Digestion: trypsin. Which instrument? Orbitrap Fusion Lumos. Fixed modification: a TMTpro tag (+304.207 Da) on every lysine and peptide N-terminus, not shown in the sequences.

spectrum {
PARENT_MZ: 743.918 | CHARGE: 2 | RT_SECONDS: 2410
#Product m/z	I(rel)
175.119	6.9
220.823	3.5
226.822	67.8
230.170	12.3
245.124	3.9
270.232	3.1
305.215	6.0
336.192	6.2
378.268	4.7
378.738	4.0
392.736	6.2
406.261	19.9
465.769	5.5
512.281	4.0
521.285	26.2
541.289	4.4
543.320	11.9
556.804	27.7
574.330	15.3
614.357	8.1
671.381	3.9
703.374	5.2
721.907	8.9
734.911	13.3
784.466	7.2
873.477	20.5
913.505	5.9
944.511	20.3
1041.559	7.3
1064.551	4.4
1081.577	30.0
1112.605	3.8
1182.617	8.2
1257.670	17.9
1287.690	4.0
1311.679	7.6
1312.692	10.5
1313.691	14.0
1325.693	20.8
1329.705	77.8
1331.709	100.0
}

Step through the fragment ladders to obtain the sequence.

A precursor at m/z 743.918 with charge 2+ means a neutral mass of 1485.821 Da.

From the C-terminus, the y series, with water plus one proton (19.018) as its origin:
y1 175.119: +156.101 = R
y(n) 574.330: +399.211 = a stretch of undetermined residues
y(n) 703.374: +129.044 = E
y(n) 873.477: +170.103 = maybe A + V, or G + L/I; order not shown
y(n) 944.511: +71.034 = A
y(n) 1081.577: +137.066 = H
From: last y ion; to: whole peptide (MH+); difference: 405.25 = T with the terminal +304.21

b ions, from the N-terminus, starting at a proton (1.007):
b1 406.261: +405.254 = T with the terminal +304.21
b2 543.320: +137.059 = H
b3 614.357: +71.037 = A
b4 671.381: +57.024 = G
b5 784.466: +113.085 = L/I
b6 913.505: +129.039 = E
b7 1041.559: +128.054 = Q
b8 1112.605: +71.046 = A
From the end of the b ladder to the whole peptide (MH+, less water): 356.21 = a stretch of undetermined residues

Given the precursor mass, the b ion at 1112.605 and the y ion at 175.119 break bonds that are 200.11 apart: maybe L/I + S, or T + V; order not shown

Result: THAGLEQA[200.11]R, incomplete where a mass is shown. Leu and Ile weigh the same, so both are written L.

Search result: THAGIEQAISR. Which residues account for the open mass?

200.11 Da is IS, whose residues add up to 200.116.
The whole peptide comes to 1485.822 Da, against 1485.821 measured.

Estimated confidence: 0.99
Assignments: 175.119 is y_1; 574.330 is y_5; 703.374 is y_6; 873.477 is y_8; 944.511 is y_9; 1081.577 is y_10; 541.289 is y_10(2+); 406.261 is b_1; 543.320 is b_2; 614.357 is b_3; 671.381 is b_4; 784.466 is b_5; 392.736 is b_5(2+); 913.505 is b_6; 1041.559 is b_7; 521.285 is b_7(2+); 1112.605 is b_8; 556.804 is b_8(2+); 245.124 is y_2-NH3; 1064.551 is y_10-NH3; 512.281 is b_7-H2O(2+); 378.268 is a_1; 734.911 is prec-H2O(2+); 305.215 is whole tag